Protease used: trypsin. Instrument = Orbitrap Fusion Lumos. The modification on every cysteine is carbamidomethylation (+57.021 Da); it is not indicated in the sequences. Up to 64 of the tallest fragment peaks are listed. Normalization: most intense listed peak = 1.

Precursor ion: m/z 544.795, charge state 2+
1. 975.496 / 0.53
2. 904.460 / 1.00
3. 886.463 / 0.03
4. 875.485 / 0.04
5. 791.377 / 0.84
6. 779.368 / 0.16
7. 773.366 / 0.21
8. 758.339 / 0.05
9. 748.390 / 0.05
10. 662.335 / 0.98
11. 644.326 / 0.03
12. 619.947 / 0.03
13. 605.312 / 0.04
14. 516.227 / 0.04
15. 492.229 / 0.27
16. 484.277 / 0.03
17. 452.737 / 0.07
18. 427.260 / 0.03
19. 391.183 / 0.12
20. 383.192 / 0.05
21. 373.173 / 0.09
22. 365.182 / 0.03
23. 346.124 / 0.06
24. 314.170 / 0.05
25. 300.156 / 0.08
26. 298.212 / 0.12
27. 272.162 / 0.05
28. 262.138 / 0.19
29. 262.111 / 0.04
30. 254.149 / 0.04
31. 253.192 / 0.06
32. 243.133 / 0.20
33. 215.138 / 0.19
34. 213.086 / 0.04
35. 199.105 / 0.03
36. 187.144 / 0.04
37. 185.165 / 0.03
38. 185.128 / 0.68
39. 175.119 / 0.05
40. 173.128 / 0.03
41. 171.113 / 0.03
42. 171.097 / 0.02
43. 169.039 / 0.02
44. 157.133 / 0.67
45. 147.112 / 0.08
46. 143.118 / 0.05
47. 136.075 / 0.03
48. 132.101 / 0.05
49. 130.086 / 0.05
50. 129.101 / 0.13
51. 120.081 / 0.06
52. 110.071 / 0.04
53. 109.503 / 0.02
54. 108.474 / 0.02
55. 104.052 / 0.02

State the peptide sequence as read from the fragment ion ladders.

The precursor at m/z 544.795 with charge 2+ has a neutral mass of 1087.575 Da.

y ladder (C-terminus first), start = water + proton (19.018):
y1 147.112: +128.094 = K
y2 262.138: +115.026 = D
y3 391.183: +129.045 = E
y4 492.229: +101.046 = T
y5 605.312: +113.083 = L/I
y6 662.335: +57.023 = G
y7 791.377: +129.042 = E
y8 904.460: +113.083 = L/I
y9 975.496: +71.036 = A
From: last y ion; to: whole peptide (MH+); difference: 113.09 = L/I

b series read N-terminus first; origin at a proton (1.007):
b2 185.128: +184.121 = possibly A + L/I (order not shown)
b3 298.212: +113.084 = L/I
b4 427.260: +129.048 = E
b5 484.277: +57.017 = G

Spectrum assigned to LALEGLTEDK (calc. 1087.576 Da). The ladders do not distinguish L from I.

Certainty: 99%
Identified fragments: 147.112 [y(1) +K]; 262.138 [y(2) +D]; 391.183 [y(3) +E]; 492.229 [y(4) +T]; 605.312 [y(5) +L]; 662.335 [y(6) +G]; 791.377 [y(7) +E]; 904.460 [y(8) +L]; 452.737 [y(8)++]; 975.496 [y(9) +A]; 185.128 [b(2) +LA]; 298.212 [b(3) +L]; 427.260 [b(4) +E]; 484.277 [b(5) +G]; 129.101 [y(1)-H2O]; 130.086 [y(1)-NH3]; 373.173 [y(3)-H2O]; 644.326 [y(6)-H2O]; 773.366 [y(7)-H2O]; 886.463 [y(8)-H2O]; 157.133 [a(2)]; 143.118 [internal GL-CO]; 171.113 [internal GL]; 187.144 [internal LT-CO]; 215.138 [internal LT]; 243.133 [internal LE]; 254.149 [internal GLT-H2O]; 272.162 [internal GLT]; 300.156 [internal LEG]; 314.170 [internal ALE]; 346.124 [internal TED]